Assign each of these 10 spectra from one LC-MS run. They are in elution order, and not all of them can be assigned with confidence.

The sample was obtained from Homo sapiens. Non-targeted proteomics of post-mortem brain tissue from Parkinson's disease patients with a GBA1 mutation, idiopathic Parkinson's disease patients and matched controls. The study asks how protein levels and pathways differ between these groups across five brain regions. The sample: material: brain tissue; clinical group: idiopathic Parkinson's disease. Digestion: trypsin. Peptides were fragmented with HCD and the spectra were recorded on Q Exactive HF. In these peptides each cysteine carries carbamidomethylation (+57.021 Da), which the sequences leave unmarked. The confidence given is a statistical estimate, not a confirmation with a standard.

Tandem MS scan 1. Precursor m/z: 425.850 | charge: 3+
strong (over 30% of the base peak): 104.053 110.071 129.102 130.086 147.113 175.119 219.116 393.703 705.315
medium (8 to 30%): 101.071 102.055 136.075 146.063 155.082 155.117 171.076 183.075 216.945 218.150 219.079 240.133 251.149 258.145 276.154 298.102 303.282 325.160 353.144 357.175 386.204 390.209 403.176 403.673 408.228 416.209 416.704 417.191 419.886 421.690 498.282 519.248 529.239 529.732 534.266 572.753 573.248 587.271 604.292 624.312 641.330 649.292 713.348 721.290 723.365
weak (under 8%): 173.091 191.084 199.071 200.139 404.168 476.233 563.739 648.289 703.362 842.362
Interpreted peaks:
175.12: y_1
390.21: y_4
519.25: y_5
648.29: y_6
705.32: y_7
842.36: y_8
421.69: y_8 2+
529.24: y_11 2+
572.75: y_12 2+
219.08: b_2
563.74: y_12-H2O 2+
191.08: a_2
102.06: imm(E)
104.05: imm(M)
110.07: imm(H)
Hits:
* MSSGAHGEEGSAR 99%
Chemical formula: C48H78N18O21S
Species: Homo sapiens

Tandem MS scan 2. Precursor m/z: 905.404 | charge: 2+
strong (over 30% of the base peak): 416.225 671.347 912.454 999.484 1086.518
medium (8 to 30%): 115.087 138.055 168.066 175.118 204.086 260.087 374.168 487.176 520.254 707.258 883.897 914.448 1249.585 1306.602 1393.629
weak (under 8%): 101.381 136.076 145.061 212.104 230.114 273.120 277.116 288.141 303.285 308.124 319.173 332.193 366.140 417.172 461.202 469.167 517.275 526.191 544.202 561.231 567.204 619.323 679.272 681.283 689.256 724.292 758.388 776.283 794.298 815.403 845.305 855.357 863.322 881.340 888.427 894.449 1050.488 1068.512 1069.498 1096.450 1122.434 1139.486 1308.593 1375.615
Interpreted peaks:
175.12: y_1
319.17: y_3
416.23: y_4
517.28: y_5
671.35: y_7
758.39: y_8
815.40: y_9
912.45: y_10
999.48: y_11
1086.52: y_12
1249.59: y_13
1306.60: y_14
1393.63: y_15
145.06: b_2
260.09: b_3
417.17: b_4
561.23: b_6
724.29: b_7
894.45: y_10-H2O
1068.51: y_12-H2O
1069.50: y_12-NH3
1375.62: y_15-H2O
487.18: b_5-NH3
544.20: b_6-NH3
707.26: b_7-NH3
794.30: b_8-NH3
881.34: b_9-NH3
1122.43: b_12-NH3
273.12: internal DR(+0.98)
308.12: internal SGY
136.08: imm(Y)
Hits:
* SGDR(+0.98)SGYSSPGSPGTPGSR 90%
Chemical formula: C72H112N24O31
Species: Homo sapiens

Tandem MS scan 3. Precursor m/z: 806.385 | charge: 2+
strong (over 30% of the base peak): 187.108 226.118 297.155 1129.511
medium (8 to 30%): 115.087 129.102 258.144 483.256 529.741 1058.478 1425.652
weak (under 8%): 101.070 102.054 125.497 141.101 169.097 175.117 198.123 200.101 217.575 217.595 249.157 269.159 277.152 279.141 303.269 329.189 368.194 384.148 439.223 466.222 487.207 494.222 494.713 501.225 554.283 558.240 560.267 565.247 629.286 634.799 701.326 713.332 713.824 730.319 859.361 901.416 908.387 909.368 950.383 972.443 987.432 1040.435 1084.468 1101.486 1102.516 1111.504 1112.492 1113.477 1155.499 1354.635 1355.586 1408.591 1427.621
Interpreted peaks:
187.11: y_2
258.14: y_3
483.26: y_5
554.28: y_6
487.21: b_5
629.29: b_7
987.43: b_10
494.22: b_10 2+
1058.48: b_11
529.74: b_11 2+
1129.51: b_12
1354.64: b_14
1425.65: b_15
713.33: b_15 2+
368.19: y_4-H2O
466.22: y_5-NH3
169.10: b_2-NH3
297.16: b_3-H2O
1111.50: b_12-H2O
1112.49: b_12-NH3
198.12: internal PQ-CO
200.10: internal QA
226.12: internal PQ
101.07: imm(Q)
102.05: imm(E)
Hits:
* KGEGDAATEQAAPQAPA 90%
Chemical formula: C66H106N20O27
Species: Homo sapiens

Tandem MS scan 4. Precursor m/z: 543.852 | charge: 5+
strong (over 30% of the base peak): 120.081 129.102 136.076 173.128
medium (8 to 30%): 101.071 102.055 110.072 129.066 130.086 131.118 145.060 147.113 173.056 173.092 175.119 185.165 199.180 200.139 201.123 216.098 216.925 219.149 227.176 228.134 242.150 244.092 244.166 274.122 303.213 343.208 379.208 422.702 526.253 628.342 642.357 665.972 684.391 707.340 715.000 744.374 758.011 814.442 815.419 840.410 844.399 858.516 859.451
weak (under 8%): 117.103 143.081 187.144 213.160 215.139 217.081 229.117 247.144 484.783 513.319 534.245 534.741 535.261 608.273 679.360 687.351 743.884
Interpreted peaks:
175.12: y_1
303.21: y_2
687.35: y_6
744.37: y_7
534.25: y_10 2+
665.97: y_19 3+
715.00: y_20 3+
758.01: y_21 3+
201.12: b_2
173.13: a_2
244.09: internal DGA
102.06: imm(E)
110.07: imm(H)
120.08: imm(F)
Hits:
* SLDGAEFSRPASVSEN(+0.98)HDAGPDGDKR 60%
* SLDGAEFSRPASVSENHDAGPDGDKR as its M+1 isotope 5%
* none of these 35%
A deamidated peptide is hard to tell from a heavier isotope of the unmodified one.

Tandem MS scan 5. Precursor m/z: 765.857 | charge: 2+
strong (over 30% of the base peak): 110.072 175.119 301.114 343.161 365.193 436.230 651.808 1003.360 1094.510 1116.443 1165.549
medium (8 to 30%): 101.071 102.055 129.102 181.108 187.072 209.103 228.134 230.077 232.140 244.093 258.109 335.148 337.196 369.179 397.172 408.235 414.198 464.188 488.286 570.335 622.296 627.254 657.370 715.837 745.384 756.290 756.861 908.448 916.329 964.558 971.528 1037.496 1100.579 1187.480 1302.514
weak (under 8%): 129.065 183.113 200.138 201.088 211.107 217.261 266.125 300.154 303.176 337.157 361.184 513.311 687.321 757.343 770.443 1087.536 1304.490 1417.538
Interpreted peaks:
175.12: y_1
232.14: y_2
303.18: y_3
513.31: y_5
570.34: y_6
657.37: y_7
770.44: y_8
971.53: y_10
1100.58: y_11
187.07: b_2
757.34: prec-NH3 2+
102.06: imm(E)
Hits:
* DADQ(+0.98)ESNISGPLAGR 90%
Chemical formula: C61H99N19O27
Species: Homo sapiens

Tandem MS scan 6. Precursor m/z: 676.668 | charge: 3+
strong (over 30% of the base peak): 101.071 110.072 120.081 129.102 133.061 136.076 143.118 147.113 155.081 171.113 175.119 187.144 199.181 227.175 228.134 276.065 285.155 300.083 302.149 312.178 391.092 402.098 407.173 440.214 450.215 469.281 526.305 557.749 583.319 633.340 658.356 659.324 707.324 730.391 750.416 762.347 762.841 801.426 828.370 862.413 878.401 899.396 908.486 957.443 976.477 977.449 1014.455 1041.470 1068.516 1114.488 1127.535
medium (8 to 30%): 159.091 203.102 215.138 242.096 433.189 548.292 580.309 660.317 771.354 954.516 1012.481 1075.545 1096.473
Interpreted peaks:
147.11: y_1
469.28: y_5
526.31: y_6
583.32: y_7
730.39: y_8
801.43: y_9
155.08: b_2
440.21: b_5
1114.49: b_13
129.10: y_1-H2O
954.52: y_11-NH3
1096.47: b_13-H2O
228.13: internal GGL
120.08: imm(F)
136.08: imm(Y)
Hits:
* PGGLDYGAGDGPGLAFGGPGPAK 90%
Chemical formula: C91H134N24O29
Species: Homo sapiens

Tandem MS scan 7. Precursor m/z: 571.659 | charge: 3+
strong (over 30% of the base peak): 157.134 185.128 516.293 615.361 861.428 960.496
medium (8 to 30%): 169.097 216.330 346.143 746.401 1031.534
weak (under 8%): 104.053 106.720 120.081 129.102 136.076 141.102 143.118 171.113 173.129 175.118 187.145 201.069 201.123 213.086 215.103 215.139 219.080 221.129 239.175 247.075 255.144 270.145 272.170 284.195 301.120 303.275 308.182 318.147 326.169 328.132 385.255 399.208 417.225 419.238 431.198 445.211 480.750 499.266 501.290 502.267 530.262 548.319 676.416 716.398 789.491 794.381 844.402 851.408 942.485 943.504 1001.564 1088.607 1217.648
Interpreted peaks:
175.12: y_1
385.26: y_3
548.32: y_4
676.42: y_5
789.49: y_6
1001.56: y_8
501.29: y_8 2+
1088.61: y_9
1217.65: y_10
716.40: y_12 2+
169.10: b_2
141.10: a_2
136.08: imm(Y)
Hits:
* PAITLESPDIKYPLR 80%
* PAITLESPDIKYLPR 10%
The order of two neighbouring residues is in doubt.

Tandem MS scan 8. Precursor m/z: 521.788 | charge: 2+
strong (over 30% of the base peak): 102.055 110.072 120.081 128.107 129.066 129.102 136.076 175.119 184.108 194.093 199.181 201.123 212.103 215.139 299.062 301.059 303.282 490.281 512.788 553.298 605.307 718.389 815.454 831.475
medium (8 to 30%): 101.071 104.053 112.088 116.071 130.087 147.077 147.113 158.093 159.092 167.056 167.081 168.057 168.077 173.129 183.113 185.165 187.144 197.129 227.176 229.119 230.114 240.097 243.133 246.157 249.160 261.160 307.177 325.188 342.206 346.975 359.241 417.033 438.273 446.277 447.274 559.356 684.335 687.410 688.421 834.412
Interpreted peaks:
175.12: y_1
246.16: y_2
359.24: y_3
490.28: y_4
605.31: y_5
718.39: y_6
831.48: y_7
212.10: b_2
325.19: b_3
438.27: b_4
553.30: b_5
684.34: b_6
158.09: y_1-NH3
194.09: b_2-H2O
307.18: b_3-H2O
101.07: a_1
184.11: a_2
512.79: prec-H2O 2+
197.13: internal T(-18.01)L
199.18: internal LL-CO
201.12: internal LD-CO
227.18: internal LL
229.12: internal LD
104.05: imm(M)
112.09: imm(R-NH3)
Hits:
* QT(-18.01)LLDMIAR 90%
Chemical formula: C45H79N13O13S
Species: Homo sapiens

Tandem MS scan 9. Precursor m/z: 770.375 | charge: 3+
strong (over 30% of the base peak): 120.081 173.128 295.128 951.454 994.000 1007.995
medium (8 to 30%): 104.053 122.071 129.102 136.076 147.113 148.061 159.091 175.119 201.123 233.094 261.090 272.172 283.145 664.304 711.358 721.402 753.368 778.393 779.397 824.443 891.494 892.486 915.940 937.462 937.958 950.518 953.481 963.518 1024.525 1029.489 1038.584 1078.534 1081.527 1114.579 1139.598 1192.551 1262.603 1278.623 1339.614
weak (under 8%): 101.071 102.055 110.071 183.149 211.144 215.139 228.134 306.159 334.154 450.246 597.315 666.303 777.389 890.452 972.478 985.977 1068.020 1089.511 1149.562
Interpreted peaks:
148.06: y_1
295.13: y_2
1262.60: b_12
753.37: b_14 2+
915.94: b_17 2+
951.45: b_18 2+
1008.00: b_19 2+
1081.53: b_20 2+
779.40: b_8-NH3
666.30: b_13-H2O 2+
228.13: a_3
102.06: imm(E)
104.05: imm(M)
120.08: imm(F)
136.08: imm(Y)
Hits:
* TPGRPLSSYGMDSRPPMAIFE 85%
* none of these 15%
Chemical formula: C101H157N27O31S2
Species: Homo sapiens

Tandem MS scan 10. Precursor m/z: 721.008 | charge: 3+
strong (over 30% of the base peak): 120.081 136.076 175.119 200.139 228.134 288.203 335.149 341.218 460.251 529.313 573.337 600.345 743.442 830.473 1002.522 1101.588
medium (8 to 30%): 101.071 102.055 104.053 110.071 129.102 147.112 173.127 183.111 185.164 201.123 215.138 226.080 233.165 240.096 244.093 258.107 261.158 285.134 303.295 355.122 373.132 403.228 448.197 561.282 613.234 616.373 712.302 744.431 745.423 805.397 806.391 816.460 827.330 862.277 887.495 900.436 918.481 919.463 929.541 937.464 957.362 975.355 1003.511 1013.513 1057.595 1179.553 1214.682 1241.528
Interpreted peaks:
175.12: y_1
288.20: y_2
403.23: y_3
460.25: y_4
573.34: y_5
743.44: y_7
830.47: y_8
929.54: y_9
1057.60: y_10
244.09: b_2
373.13: b_3
862.28: b_7
226.08: b_2-H2O
355.12: b_3-H2O
957.36: b_8-H2O
102.06: a_1
341.22: internal GIIG
101.07: imm(Q)
104.05: imm(M)
Hits:
* ENEMDENLEQVSGIIGN(+0.98)LR 99%
Chemical formula: C88H145N25O36S
Species: Homo sapiens